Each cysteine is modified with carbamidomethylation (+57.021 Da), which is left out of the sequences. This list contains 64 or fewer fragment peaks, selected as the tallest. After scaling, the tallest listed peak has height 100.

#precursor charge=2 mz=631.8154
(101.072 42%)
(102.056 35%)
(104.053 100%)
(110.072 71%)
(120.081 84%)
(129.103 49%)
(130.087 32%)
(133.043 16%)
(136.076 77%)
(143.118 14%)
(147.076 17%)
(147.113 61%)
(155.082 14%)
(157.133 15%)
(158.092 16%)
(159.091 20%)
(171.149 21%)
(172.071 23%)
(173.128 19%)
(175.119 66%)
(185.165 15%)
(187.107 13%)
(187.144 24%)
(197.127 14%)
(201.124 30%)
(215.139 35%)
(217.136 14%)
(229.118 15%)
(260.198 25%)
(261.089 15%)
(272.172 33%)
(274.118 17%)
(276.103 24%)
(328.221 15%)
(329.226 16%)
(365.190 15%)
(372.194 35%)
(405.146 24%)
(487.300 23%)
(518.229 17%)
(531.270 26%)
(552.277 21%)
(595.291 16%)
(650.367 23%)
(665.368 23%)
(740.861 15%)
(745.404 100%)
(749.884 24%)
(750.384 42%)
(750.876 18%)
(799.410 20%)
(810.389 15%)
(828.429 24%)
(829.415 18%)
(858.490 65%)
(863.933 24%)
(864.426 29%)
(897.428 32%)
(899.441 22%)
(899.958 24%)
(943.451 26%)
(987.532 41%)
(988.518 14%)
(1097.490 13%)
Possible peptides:
- SGMELLTCVPR | 0.99
PTMs: only the fixed ones | Calculated mass: 1261.6159 Da | Precursor mass error: +0.3 ppm | Precursor neutral mass: 1261.616 Da | Termini: one end was not made by the enzyme | Stretches of unproven order: S1-M3, L6-T7, C8-V9
Fragment matches: {"102.06": "immonium E", "104.05": "immonium M", "133.04": "immonium C(cam)", "158.09": "y1-NH3", "175.12": "y1", "272.17": "y2", "276.10": "b3", "328.22": "internal-LLT", "405.15": "b4", "518.23": "b5", "531.27": "y4", "745.40": "y6", "858.49": "y7", "987.53": "y8"}

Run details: Sample details: organism: Gallus gallus; fraction: high-pH fraction 7. Proteolysis was carried out with trypsin. Fragmentation by HCD; spectra measured on Q Exactive.